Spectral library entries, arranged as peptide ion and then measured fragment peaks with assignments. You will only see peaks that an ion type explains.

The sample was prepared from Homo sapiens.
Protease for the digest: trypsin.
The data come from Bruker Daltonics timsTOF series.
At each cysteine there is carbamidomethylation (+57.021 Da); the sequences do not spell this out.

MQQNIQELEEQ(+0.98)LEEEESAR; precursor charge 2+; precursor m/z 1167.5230
[333.182, 31] y3
[356.191, 9] internal-QNI
[388.164, 8] b3
[444.224, 8] y4-H2O
[462.227, 13] y4
[484.247, 9] internal-QQNI
[485.232, 7] internal-NIQE
[502.203, 26] b4
[587.293, 18] a5
[591.267, 27] y5
[598.269, 9] b5-NH3
[615.287, 100] b5
[720.314, 48] y6
[743.347, 45] b6
[849.357, 43] y7
[872.393, 27] b7
[962.424, 23] y8
[985.472, 32] b8
[1037.972, 23] y17²⁺
[1038.477, 51] y17²⁺ 13C
[1091.485, 16] y9
[1092.986, 9] y18-H2O²⁺
[1114.518, 20] b9
[1158.499, 15] parent-H2O²⁺
[1159.010, 93] parent-NH3²⁺
[1220.521, 30] y10
[1591.705, 9] y13
Estimated confidence: 99%

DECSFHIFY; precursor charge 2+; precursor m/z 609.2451
[245.073, 20] b2
[329.145, 75] y2
[372.163, 78] internal-SFH
[398.197, 14] y6-H2O²⁺
[398.216, 24] internal-FHI
[405.103, 31] b3
[474.128, 14] b4-H2O
[485.246, 77] internal-SFHI
[487.217, 14] y7²⁺
[492.145, 16] b4
[524.179, 17] internal-ECSF
[532.196, 98] internal-CSFH
[579.293, 32] y4
[621.192, 17] b5-H2O
[639.208, 14] b5
[726.361, 35] y5
[758.258, 15] b6-H2O
[776.264, 88] b6
[813.387, 86] y6
[871.336, 12] b7-H2O
[889.348, 64] b7
[973.423, 100] y7
[1018.422, 13] b8-H2O
[1036.408, 34] b8
Estimated confidence: 99%

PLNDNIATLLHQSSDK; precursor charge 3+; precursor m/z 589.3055
[230.075, 10] internal-ND
[266.123, 8] internal-HQ
[325.188, 7] b3
[344.119, 15] internal-NDN
[349.172, 9] y3
[351.162, 8] y6²⁺
[436.202, 27] y4
[440.211, 11] b4
[457.202, 20] internal-LNDN
[464.246, 22] y8²⁺
[514.764, 11] y9²⁺
[537.228, 21] b5-NH3
[547.234, 27] y5-NH3
[550.288, 38] y10²⁺
[554.255, 44] b5
[564.259, 52] y5
[583.296, 17] parent-H2O³⁺
[583.629, 32] parent-NH3³⁺
[583.967, 49] parent-NH3³⁺ 13C
[663.854, 16] y12²⁺
[667.333, 56] b6
[701.315, 100] y6
[721.366, 22] y13²⁺
[738.378, 13] b7
[744.382, 8] b14-NH3²⁺
[769.376, 7] y14-H2O²⁺
[769.881, 17] y14-NH3²⁺
[778.383, 92] y14²⁺
[801.892, 9] b15-NH3²⁺
[810.398, 12] b15²⁺
[810.902, 22] b15²⁺ 13C
[814.404, 65] y7
[821.415, 21] b8-H2O
[822.404, 11] b8-NH3
[825.917, 7] y15-H2O²⁺
[826.421, 13] y15-NH3²⁺
[834.927, 33] y15²⁺
[835.426, 49] y15²⁺ 13C
[839.423, 24] b8
[927.486, 34] y8
[934.497, 11] b9-H2O
[952.508, 11] b9
[1028.531, 63] y9
[1065.593, 7] b10
[1081.547, 13] y10-H2O
[1099.568, 47] y10
Estimated confidence: 99%